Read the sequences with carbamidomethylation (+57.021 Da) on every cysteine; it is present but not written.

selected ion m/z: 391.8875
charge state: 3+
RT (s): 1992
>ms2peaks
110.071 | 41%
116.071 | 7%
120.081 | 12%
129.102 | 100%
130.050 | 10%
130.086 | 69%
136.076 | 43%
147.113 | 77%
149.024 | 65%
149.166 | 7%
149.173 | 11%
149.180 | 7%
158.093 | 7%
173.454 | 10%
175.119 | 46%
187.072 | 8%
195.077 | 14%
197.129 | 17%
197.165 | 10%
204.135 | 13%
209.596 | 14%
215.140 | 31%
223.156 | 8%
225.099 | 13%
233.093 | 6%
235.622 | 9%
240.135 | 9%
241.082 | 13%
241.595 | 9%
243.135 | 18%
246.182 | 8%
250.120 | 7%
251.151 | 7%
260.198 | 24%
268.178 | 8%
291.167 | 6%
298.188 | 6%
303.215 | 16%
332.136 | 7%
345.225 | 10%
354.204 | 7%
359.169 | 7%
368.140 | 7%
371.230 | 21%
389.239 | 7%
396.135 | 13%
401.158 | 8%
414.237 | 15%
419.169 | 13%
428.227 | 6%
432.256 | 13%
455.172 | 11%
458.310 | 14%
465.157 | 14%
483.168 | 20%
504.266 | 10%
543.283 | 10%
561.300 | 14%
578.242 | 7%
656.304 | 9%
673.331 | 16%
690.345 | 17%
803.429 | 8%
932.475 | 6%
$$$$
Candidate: KIEIEEEKR
Est. probability: 99%
Modifications: none
Elemental formula: C50H88N14O18
Calculated mass: 1172.6401 Da
Mass error: +0.5 ppm
Intensity explained: 14%
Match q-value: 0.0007
Protein's organism: Fusobacterium nucleatum
Fragment assignments:
ion	m/z
y(1)	175.12
b(3)	371.23
y(5)	690.35
y(2)	303.22
y(4)	561.30
y(3)	432.26
y(6)	803.43
y(1)-NH3	158.09
b(3)-NH3	354.20
y(7)	932.48

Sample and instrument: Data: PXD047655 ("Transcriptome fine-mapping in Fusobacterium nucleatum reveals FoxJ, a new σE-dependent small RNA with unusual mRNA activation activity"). The sample comes from Fusobacterium nucleatum subsp. nucleatum ATCC 23726. Experimental condition: strain: ATCC 23726; material: cells; genome: NZ_CP028109.1. Proteins were proteolysed with trypsin. Instrument and fragmentation method: Orbitrap Fusion, HCD.